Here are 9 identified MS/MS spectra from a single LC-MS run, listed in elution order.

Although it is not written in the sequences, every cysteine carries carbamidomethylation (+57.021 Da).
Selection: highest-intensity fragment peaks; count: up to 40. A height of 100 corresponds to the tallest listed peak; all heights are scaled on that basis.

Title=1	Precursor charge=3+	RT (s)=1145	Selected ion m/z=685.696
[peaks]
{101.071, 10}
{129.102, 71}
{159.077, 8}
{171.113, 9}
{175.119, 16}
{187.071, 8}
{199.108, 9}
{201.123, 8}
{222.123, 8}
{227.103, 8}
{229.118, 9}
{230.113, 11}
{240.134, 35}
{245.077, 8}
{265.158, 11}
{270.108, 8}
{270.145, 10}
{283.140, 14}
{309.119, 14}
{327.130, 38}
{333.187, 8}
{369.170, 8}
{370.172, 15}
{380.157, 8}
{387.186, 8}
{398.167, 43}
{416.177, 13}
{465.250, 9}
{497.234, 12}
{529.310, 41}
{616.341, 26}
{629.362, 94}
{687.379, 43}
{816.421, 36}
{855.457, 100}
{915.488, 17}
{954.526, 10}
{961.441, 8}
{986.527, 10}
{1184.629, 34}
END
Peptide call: EKEDLQKPTAVEASPVASR
Estimated confidence: very strong
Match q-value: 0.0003
Fragment matches: 687.379 is y7, 529.310 is y5, 816.421 is y8, 240.134 is b2-H2O, 1184.629 is y12, 616.341 is y6, 915.488 is y9, 175.119 is y1, 265.158 is y5 2+, 270.145 is internal-PTA, 986.527 is y10, 101.071 is Q immonium, 387.186 is b3, 333.187 is y3
Looks chimeric with: EGTGAVPEPGQTVK, charge 2, m/z 685.35; its peaks: 187.071 is b2, 416.177 is b5, 629.362 is y6, 855.457 is y8, 954.526 is y9

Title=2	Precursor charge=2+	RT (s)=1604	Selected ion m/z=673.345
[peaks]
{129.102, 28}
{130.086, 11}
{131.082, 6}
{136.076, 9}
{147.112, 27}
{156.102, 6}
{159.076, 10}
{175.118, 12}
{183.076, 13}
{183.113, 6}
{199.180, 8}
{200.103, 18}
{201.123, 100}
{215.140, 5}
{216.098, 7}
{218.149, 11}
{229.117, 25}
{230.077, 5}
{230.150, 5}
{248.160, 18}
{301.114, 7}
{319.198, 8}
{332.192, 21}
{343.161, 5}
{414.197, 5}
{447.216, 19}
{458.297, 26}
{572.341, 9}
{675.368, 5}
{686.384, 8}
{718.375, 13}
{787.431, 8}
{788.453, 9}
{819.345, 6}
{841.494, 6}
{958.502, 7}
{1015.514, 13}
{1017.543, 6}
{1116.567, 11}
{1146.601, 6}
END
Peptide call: AQETQLENITAK
Estimated confidence: strong
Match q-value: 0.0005
Fragment matches: 201.123 is y2-NH3, 129.102 is y1-H2O, 147.112 is y1, 200.103 is b2, 183.076 is b2-NH3, 218.149 is y2, 130.086 is y1-NH3, 788.453 is y7, 319.198 is y3, 1146.601 is y10, 1017.543 is y9, 215.140 is internal-IT, 675.368 is y6
Looks chimeric with: DITGGNTNNPLTK, charge 2, m/z 672.84; its peaks: 229.117 is b2, 248.160 is y2, 458.297 is y4, 572.341 is y5, 686.384 is y6, 787.431 is y7, 1015.514 is y10, 1116.567 is y11

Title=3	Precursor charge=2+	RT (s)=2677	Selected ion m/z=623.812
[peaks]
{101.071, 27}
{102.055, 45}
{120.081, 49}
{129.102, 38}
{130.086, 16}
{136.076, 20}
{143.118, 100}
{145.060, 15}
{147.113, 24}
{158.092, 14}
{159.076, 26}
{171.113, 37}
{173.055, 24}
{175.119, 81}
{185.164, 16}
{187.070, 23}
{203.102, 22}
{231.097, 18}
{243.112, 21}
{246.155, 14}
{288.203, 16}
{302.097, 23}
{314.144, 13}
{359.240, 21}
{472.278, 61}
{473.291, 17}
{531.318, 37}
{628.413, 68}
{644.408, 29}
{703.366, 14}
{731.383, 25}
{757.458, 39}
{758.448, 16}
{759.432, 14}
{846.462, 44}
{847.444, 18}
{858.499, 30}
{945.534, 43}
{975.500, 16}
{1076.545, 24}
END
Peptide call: DGESTEGVLAIR
Estimated confidence: strong
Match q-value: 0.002
Fragment matches: 175.119 is y1, 628.413 is y6, 102.055 is E immonium, 945.534 is y9, 757.458 is y7, 858.499 is y8, 173.055 is b2, 302.097 is b3, 359.240 is y3, 288.203 is y2, 145.060 is a2, 158.092 is y1-NH3

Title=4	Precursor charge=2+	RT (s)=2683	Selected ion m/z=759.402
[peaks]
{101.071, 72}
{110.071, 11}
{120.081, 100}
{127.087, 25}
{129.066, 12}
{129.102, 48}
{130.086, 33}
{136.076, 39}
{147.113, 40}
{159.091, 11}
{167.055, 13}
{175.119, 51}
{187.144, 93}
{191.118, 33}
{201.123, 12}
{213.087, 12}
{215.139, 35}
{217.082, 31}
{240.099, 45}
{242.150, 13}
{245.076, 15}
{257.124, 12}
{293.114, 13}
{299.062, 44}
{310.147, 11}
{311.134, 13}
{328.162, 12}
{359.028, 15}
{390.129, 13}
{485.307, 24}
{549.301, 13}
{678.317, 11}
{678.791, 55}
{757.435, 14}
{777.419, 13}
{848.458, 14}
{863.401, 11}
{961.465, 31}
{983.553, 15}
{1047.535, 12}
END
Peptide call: TLQQAQALDAM[Oxidation]LAK
Estimated confidence: strong
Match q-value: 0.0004
Fragment matches: 187.144 is a2, 101.071 is Q immonium, 129.102 is y1-H2O, 147.113 is y1, 215.139 is b2, 130.086 is y1-NH3, 485.307 is y5-CH4SO, 983.553 is y10-CH4SO, 848.458 is y8, 549.301 is y5, 777.419 is y7, 328.162 is internal-QQA, 1047.535 is y10, 201.123 is y2-NH3

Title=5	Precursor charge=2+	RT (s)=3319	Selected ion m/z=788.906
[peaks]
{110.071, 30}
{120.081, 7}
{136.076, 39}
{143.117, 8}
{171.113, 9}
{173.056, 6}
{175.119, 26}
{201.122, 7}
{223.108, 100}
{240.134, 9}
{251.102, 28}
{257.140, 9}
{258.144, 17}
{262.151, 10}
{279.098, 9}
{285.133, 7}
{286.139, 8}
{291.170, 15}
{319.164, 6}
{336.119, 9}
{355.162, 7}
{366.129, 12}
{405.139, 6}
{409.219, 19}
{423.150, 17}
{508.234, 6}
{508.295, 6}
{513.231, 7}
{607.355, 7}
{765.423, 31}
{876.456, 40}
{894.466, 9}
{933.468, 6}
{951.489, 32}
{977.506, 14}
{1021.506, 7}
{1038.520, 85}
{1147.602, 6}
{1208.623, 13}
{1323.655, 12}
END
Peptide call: IGGDSGLTPAGLEYAR
Estimated confidence: strong
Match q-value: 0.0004
Fragment matches: 876.456 is y8, 136.076 is Y immonium, 175.119 is y1, 409.219 is y3, 258.144 is internal-SGL, 977.506 is y9, 240.134 is internal-SGL-H2O, 171.113 is b2, 143.117 is a2, 1147.602 is y11
Looks chimeric with: SYDGISGEGTVVFSR, charge 2, m/z 787.38; its peaks: 251.102 is b2, 262.151 is y2, 366.129 is b3, 423.150 is b4, 607.355 is y5, 765.423 is y7, 894.466 is y8, 951.489 is y9, 1038.520 is y10, 1208.623 is y12, 1323.655 is y13

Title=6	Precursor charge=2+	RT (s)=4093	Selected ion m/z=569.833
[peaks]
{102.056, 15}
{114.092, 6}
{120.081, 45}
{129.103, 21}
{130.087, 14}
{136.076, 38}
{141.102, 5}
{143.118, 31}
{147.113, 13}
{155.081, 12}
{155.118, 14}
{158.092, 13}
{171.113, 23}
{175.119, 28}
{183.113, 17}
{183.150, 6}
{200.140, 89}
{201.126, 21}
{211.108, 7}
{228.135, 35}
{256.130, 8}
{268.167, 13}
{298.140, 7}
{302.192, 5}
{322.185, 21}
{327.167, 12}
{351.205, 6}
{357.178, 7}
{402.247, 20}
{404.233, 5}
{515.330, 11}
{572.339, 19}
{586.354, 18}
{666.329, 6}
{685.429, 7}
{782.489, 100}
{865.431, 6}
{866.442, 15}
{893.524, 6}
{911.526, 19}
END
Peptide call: NIEPGLLGLGR
Estimated confidence: very strong
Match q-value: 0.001
Fragment matches: 782.489 is y8, 200.140 is a2, 228.135 is b2, 143.118 is internal-GL-CO, 175.119 is y1, 171.113 is internal-GL, 402.247 is y4, 911.526 is y9, 102.056 is E immonium, 158.092 is y1-NH3, 268.167 is internal-PGL, 155.081 is internal-PG, 515.330 is y5, 357.178 is b3, 685.429 is y7, 211.108 is b2-NH3, 893.524 is y9-H2O

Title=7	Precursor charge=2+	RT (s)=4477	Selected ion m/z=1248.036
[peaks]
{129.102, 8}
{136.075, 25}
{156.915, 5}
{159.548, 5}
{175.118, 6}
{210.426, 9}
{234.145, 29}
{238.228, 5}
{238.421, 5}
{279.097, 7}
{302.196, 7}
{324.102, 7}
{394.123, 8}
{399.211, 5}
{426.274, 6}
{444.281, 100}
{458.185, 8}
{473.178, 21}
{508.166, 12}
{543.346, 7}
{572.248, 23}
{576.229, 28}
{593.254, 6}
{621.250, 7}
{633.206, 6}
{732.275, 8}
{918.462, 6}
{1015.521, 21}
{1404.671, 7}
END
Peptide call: YDDNIYCFASACPSCQVPLSK
Estimated confidence: very strong
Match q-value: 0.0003
Fragment matches: 444.281 is y4, 234.145 is y2, 136.075 is Y immonium, 572.248 is internal-PSCQV, 473.178 is internal-PSCQ, 1015.521 is y9, 508.166 is b4, 458.185 is internal-DDNI, 129.102 is y1-H2O, 394.123 is b3, 621.250 is b5, 279.097 is b2, 324.102 is internal-YC, 543.346 is y5, 593.254 is a5, 918.462 is y8, 426.274 is y4-H2O

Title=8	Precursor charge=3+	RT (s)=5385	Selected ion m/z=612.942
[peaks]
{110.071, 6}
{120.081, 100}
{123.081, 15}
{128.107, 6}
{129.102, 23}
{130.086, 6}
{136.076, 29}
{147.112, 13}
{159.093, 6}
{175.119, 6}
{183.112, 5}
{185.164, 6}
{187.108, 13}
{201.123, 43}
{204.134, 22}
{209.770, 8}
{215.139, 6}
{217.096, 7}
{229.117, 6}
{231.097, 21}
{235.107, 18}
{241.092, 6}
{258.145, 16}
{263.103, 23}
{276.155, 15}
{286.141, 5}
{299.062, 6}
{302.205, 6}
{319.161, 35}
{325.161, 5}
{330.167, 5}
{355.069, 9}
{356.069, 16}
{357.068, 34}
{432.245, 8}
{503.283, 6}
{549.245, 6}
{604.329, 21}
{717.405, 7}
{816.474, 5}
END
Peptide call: FDVTELMEWHSADEK
Estimated confidence: strong
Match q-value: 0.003
Fragment matches: 120.081 is F immonium, 129.102 is y1-H2O, 263.103 is b2, 235.107 is a2, 258.145 is y2-H2O, 276.155 is y2, 147.112 is y1, 159.093 is W immonium, 130.086 is y1-NH3, 110.071 is H immonium, 549.245 is y5, 330.167 is internal-VTE

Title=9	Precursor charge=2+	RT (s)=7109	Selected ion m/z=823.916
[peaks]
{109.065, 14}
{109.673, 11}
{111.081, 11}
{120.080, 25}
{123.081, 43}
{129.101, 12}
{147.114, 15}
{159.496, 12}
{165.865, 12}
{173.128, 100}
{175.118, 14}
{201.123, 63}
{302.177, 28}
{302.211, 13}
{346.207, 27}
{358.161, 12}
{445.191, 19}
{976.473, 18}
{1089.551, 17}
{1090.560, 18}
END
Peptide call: SLEDILLDTWDAGAK
Estimated confidence: strong
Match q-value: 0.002
Fragment matches: 173.128 is a2, 201.123 is b2, 346.207 is y4, 445.191 is b4, 976.473 is y9, 1090.560 is y10 isotope, 1089.551 is y10, 147.114 is y1, 358.161 is internal-LED, 129.101 is y1-H2O

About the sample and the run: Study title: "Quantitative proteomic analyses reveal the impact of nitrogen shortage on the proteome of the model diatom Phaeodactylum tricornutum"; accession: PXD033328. Derived from Phaeodactylum tricornutum. The study provides a reference proteome of the model diatom Phaeodactylum tricornutum under nitrogen shortage. Cells were grown for 7 days in triplicate flasks in nitrogen-rich (10N10P) or nitrate-free (00N10P) artificial seawater medium, and proteomes were compared by label-free quantitative proteomics. Sample conditions: strain: Pt1 CCMP2561; material: cells; time: 7 days. The enzyme used for digestion was trypsin. These are HCD spectra acquired on Q Exactive HF.